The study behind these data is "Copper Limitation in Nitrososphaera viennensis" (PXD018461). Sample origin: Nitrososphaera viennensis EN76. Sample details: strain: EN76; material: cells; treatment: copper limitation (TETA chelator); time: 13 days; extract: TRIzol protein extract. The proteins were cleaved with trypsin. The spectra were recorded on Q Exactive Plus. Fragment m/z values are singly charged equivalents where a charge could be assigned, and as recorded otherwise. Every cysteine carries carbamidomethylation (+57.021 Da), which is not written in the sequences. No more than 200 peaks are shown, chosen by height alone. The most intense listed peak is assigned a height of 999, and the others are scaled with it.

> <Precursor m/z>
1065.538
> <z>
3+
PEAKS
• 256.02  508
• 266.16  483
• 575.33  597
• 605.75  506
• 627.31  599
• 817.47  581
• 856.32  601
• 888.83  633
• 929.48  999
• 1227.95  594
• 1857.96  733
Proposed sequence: VAISVMGMPYKCPPAPYEAAMIISDILEK (0.60)
Precursor neutral mass: 3193.592 Da
Ions assigned: y7 (817.47), y17++ (929.48), y17 (1857.96)